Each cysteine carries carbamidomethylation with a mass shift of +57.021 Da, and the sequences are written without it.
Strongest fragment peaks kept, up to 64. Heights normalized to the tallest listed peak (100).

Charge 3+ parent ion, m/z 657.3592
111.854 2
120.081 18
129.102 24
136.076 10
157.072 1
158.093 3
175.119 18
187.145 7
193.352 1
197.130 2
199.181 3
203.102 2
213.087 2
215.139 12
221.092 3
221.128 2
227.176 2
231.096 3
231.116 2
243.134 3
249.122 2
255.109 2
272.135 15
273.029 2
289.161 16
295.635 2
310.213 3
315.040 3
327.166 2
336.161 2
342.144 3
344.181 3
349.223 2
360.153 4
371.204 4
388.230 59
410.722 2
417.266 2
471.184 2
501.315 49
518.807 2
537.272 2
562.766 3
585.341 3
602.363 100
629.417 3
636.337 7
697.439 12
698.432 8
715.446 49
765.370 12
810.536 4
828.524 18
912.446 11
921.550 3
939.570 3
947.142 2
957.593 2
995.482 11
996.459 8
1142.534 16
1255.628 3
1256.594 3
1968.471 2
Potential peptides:
1) KYGSSLEFTELLTLVNR | secure, 99%
Elemental formula: C89H144N22O28; Error: +1.9 ppm; Protein: Caspase-6 (CASP6, P55212); Precursor neutral mass: 1969.056 Da; Order taken from the database: K1-L6, T9-E10
Peak annotations: 120.08 imm F, 136.08 imm Y, 158.09 y(1)-NH3+, 175.12 y(1)+, 187.15 int. LT-CO, 197.13 int. LT-H2O, 199.18 int. LL-CO, 203.10 int. TE-CO, 213.09 int. TE-H2O, 215.14 int. LT, 221.09 int. YG, 221.13 int. FT-CO, 227.18 int. LL, 231.10 int. TE, 243.13 int. LE, 249.12 int. FT, 272.14 y(2)-NH3+, 289.16 y(2)+, 344.18 int. TEL, 349.22 y(6)-H2O++, 371.20 y(3)-NH3+, 388.23 y(3)+, 501.32 y(4)+, 562.77 b(10)-H2O++, 585.34 y(5)-NH3+, 602.36 y(5)+, 636.34 b(6)+, 697.44 y(6)-H2O+, 715.45 y(6)+, 765.37 b(7)+, 828.52 y(7)+, 912.45 b(8)+, 939.57 y(8)-H2O+, 995.48 b(9)-H2O+, 996.46 b(9)-NH3+, 1142.53 b(10)+, 1255.63 b(11)+

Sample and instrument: Sampled organism(s): Homo sapiens. Fragmentation technique: HCD.